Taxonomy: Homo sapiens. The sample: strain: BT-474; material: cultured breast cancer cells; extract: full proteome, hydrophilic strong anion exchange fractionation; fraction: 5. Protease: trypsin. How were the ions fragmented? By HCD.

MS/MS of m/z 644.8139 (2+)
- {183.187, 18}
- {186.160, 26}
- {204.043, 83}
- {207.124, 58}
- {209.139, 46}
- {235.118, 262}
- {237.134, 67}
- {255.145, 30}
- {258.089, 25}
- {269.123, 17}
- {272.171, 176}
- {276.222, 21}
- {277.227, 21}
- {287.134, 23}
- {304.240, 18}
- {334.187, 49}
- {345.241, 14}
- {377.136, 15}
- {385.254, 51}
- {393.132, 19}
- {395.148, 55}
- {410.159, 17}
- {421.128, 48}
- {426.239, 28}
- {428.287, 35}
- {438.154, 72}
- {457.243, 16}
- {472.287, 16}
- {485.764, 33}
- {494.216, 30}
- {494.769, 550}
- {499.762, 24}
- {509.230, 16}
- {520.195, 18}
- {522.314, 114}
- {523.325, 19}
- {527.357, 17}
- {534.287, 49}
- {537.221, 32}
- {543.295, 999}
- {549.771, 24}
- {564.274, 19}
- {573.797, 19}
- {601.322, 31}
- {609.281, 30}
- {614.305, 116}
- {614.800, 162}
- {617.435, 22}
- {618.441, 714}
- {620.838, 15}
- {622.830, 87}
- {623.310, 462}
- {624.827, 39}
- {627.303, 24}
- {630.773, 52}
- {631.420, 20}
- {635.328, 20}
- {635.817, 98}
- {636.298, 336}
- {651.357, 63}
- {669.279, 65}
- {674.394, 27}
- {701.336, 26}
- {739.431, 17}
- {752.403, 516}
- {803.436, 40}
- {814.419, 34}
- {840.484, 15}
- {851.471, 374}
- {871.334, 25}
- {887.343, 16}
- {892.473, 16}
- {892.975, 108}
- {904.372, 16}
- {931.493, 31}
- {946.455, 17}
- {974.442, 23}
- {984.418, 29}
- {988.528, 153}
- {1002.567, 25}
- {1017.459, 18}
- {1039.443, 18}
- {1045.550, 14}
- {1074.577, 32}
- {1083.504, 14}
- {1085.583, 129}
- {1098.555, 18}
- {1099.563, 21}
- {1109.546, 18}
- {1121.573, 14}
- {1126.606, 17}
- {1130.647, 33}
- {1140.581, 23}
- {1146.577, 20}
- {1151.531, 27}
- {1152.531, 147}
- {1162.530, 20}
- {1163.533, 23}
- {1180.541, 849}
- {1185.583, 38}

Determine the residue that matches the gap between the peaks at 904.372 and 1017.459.
Observed difference: 113.087. Matching residue: leucine or isoleucine (L/I). Residue mass: 113.084.

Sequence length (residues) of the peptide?
It contains 10 residues.

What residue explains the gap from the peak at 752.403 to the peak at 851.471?
The step is 99.068; valine (V) has residue mass 99.068 and matches it.

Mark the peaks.
272.171 -> y2 +PR; 385.254 -> y3 +I; 522.314 -> y4 +H; 651.357 -> y5 +E; 752.403 -> y6 +T; 851.471 -> y7 +V; 426.239 -> y7++; 988.528 -> y8 +H; 494.769 -> y8++; 1085.583 -> y9 +P; 543.295 -> y9++; 204.043 -> b1 +[Carbamyl]-C[Carbamidomethyl]; 438.154 -> b3 +PH; 537.221 -> b4 +V; 904.372 -> b7 +TEH; 1017.459 -> b8 +I; 509.230 -> b8++; 255.145 -> y2-NH3; 485.764 -> y8-H2O++; 534.287 -> y9-H2O++; 410.159 -> a3; 636.298 -> p-NH3++; 207.124 -> internal PH-CO; 209.139 -> internal HV-CO; 235.118 -> internal PH; 237.134 -> internal HV; 334.187 -> internal PHV; 564.274 -> internal PHVTE; 701.336 -> internal PHVTEH

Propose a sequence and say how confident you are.
- [Carbamyl]-C[Carbamidomethyl]PHVTEHIPR | very high, 99%

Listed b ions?
b1, b3, b4, b7 and b8.

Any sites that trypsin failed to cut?
None.